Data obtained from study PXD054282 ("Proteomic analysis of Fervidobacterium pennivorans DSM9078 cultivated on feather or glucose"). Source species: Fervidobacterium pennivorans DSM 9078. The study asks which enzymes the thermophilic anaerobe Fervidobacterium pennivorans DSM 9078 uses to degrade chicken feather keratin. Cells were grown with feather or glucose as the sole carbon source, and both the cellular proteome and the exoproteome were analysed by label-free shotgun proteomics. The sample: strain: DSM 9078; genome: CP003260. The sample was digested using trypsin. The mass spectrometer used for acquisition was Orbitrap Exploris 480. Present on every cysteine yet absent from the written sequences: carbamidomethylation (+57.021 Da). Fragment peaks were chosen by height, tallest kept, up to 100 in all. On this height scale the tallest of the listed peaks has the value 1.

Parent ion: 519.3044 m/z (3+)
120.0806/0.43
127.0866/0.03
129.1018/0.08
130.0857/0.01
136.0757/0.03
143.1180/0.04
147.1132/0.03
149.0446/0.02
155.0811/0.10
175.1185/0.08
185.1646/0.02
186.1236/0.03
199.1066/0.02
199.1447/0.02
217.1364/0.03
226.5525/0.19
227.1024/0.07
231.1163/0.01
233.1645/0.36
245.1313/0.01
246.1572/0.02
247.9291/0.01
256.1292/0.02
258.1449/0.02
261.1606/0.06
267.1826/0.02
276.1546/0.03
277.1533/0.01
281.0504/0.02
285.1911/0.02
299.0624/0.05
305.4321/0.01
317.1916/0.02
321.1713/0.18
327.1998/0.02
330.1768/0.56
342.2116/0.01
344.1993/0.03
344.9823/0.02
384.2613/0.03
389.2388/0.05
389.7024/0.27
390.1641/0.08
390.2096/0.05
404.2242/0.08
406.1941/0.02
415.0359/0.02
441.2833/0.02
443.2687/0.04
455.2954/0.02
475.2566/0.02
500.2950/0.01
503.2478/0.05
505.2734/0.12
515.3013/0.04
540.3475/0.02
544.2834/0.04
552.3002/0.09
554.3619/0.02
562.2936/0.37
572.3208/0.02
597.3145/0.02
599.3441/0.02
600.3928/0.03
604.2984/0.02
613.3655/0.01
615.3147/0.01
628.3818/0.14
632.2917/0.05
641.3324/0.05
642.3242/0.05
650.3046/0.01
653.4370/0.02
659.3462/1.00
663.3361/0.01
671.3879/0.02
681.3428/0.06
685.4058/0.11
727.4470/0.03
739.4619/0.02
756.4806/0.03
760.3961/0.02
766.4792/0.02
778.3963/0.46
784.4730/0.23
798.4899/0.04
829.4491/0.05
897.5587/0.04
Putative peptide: GKVVMLVGIPGTSAAR (secure, 99%)
Elemental formula: C68H122N20O19S | Precursor mass error: -0.1 ppm | Intensity explained: 53% | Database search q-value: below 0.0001 | Source protein: Monosaccharide ABC transporter substrate-binding protein, CUT2 family (Ferpe_0154, H9U9W4) | Residues: 142-157
What each peak is: 659.3462 [y7], 330.1768 [y7^2], 562.2936 [y6], 784.4730 [b8], 321.1713 [y7-18^2], 628.3818 [b6], 505.2734 [y5], 155.0811 [PG internal], 404.2242 [y4], 175.1185 [y1], 829.4491 [y9], 641.3324 [y7-18], 642.3242 [y7-17], 515.3013 [b5], 544.2834 [y6-18], 443.2687 [VVML internal], 897.5587 [b9], 186.1236 [b2], 217.1364 [ML-28 internal], 344.1993 [VML internal], 384.2613 [b4], 756.4806 [a8], 127.0866 [PG-28 internal], 727.4470 [b7], 600.3928 [a6], 256.1292 [PGT internal], 267.1826 [b3-18], 317.1916 [y3], 246.1572 [y2], 199.1447 [VV internal], 285.1911 [b3], 245.1313 [ML internal], 500.2950 [y15^3], 231.1163 [VM internal]